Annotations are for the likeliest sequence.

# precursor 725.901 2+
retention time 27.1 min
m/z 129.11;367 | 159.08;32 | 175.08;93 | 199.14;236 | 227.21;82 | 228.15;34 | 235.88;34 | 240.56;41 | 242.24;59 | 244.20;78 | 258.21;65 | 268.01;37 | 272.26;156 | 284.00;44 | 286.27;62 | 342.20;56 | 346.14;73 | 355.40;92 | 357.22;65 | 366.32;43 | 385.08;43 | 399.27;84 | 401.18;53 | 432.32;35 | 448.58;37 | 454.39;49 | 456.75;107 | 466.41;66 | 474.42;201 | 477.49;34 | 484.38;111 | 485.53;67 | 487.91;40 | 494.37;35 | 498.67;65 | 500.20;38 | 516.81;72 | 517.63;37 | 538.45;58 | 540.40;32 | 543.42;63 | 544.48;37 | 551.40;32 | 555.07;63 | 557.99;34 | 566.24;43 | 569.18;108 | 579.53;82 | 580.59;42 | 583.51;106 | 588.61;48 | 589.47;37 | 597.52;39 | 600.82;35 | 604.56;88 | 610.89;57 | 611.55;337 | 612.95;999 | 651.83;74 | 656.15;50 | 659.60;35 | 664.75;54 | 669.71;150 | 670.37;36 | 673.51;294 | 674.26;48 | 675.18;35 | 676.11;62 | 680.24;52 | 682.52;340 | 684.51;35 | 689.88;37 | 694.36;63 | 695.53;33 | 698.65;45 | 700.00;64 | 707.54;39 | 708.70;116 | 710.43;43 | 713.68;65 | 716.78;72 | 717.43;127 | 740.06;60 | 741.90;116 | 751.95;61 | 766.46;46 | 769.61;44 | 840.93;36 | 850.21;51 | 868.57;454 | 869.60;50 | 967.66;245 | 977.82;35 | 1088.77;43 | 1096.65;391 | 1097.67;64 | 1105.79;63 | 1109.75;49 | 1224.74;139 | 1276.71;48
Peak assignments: 175.08 = y1, 474.42 = y4, 611.55 = y5, 682.52 = y6, 868.57 = y7, 967.66 = y8, 1096.65 = y9, 1224.74 = y10, 612.95 = y10++, 669.71 = y11++, 227.21 = b2, 355.40 = b3, 484.38 = b4, 583.51 = b5, 769.61 = b6, 977.82 = b8, 1105.79 = b9, 1276.71 = b11, 272.26 = y2-NH3, 466.41 = b4-H2O, 1088.77 = b9-NH3, 869.60 = y7 iso1, 1097.67 = y9 iso1
First choice: LIKEVWAHQGNR (very high, 99%)
Formula: C65H103N21O17
Theoretical neutral mass: 1449.7841 Da
Intensity explained: 47%
Bonds covered: 10 of 11
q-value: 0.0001
Order not fixed by the main ion series: G10-N11

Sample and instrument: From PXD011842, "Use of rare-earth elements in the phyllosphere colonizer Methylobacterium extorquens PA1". The biological source of the sample is Methylorubrum extorquens PA1. The study examines how rare-earth elements such as La3+ regulate methanol dehydrogenases and other proteins in the phyllosphere bacterium Methylobacterium extorquens PA1. Proteomes of bacteria recovered from Arabidopsis thaliana leaves (in planta) were compared with those of bacteria grown on plates, and La3+-regulated proteins were identified in defined media. Sample conditions: strain: PA1; material: bacterial cells. Digestion was done with trypsin. Which instrument and fragmentation? Orbitrap Fusion and HCD. The fragment scans are low resolution (about ±0.5 m/z).